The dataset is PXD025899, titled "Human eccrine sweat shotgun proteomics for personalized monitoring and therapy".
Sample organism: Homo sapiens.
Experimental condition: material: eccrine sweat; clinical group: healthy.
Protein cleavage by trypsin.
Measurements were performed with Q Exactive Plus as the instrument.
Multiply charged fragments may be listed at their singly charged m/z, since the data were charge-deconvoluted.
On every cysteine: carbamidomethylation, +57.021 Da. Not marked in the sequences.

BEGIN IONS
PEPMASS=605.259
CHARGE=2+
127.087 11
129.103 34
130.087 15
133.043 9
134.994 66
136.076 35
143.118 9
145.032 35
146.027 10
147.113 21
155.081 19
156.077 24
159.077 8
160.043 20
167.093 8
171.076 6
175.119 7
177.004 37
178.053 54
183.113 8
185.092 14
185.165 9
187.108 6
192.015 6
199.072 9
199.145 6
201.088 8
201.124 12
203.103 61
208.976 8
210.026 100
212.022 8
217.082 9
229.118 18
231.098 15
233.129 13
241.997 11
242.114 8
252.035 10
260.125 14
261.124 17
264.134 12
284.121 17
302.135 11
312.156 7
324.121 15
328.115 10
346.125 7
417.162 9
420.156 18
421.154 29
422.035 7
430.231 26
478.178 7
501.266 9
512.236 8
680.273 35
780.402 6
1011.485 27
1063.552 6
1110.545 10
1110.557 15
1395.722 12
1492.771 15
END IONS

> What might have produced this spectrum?
1. LDTEAPYCGPS - 0.99

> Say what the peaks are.
203.103 y2; 136.076 imm. Y; 680.273 y6; 421.154 int. PYC; 420.156 y4; 229.118 b2; 185.092 y2-H2O; 260.125 y3; 201.124 a2; 302.135 int. TEA; 328.115 int. DTE-H2O; 133.043 imm. C(cam); 417.162 int. DTEA; 512.236 b5-H2O; 242.114 y3-H2O; 346.125 int. DTE; 312.156 b3-H2O; 478.178 int. PYCG

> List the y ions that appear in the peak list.
y2, y3, y4 and y6.